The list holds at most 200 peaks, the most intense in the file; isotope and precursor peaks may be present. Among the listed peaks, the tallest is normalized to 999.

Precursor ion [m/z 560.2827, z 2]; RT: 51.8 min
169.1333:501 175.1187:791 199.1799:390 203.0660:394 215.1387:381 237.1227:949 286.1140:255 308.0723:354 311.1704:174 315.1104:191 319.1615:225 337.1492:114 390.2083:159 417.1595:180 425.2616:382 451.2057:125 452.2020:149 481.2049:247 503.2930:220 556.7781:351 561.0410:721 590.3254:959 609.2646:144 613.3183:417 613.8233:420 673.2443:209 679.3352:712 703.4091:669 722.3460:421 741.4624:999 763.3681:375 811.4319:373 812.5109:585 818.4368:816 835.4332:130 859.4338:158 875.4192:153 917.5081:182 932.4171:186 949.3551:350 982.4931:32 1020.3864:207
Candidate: SDVDISINTR
Match probability: 0.99
Modified residues: none | Precursor mass error: -5.3 ppm | Intensity explained: 28% | Protein match: C3/C5 convertase (LOC106602980, A0A1S3RH23) | Residues: 578-587
Interpreted peaks:
| m/z | ion |
|---|---|
| 175.1187 | y1 |
| 203.0660 | b2 |
| 390.2083 | y3 |
| 417.1595 | b4 |
| 503.2930 | y4 |
| 590.3254 | y5 |
| 703.4091 | y6 |
| 818.4368 | y7 |
| 917.5081 | y8 |

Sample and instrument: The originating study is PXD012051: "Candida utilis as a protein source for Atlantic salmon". Organism: Salmo salar. Conditions of this sample: material: blood plasma. The protein sample was treated with trypsin for digestion. The peptides were measured on Q Exactive.